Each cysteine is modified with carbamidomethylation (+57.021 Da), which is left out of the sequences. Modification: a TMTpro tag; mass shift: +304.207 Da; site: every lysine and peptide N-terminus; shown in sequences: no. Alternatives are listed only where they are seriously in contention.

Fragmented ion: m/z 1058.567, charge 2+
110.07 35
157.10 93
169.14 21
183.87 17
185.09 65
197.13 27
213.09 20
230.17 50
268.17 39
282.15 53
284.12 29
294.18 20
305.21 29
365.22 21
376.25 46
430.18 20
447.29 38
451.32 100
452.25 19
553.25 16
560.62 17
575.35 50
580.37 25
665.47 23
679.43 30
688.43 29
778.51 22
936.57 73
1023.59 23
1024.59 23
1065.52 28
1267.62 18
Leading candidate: AAQMCGAGMAAIVEK
Est. probability: 0.90
Other possibilities: -
Modified residues: only the fixed ones
Elemental formula: C77[13C]14H156N20[15N]4O26S3
Calculated monoisotopic mass: 2115.1136 Da
Matched intensity: 28%
Bonds covered: 6 of 14
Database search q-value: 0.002
From protein: Hexokinase HKDC1 (Hkdc1, Q91W97)
Location: 827-841
Measured neutral mass: 2115.119 Da
Residues whose order the peaks leave open: M4-I12
Fragment annotation: y1+ = 451.32, y2+ = 580.37, y3+ = 679.43, b1+ = 376.25, b2+ = 447.29, b3+ = 575.35, intact tag = 305.21

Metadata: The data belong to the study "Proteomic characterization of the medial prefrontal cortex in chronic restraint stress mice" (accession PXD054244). The analysed material came from Mus musculus. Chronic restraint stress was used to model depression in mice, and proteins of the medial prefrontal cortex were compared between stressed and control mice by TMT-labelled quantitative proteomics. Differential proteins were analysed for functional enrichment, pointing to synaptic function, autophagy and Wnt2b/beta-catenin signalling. Sample conditions: material: medial prefrontal cortex. Proteins were cut into peptides with trypsin. Measurements were performed with Orbitrap Fusion Lumos as the instrument.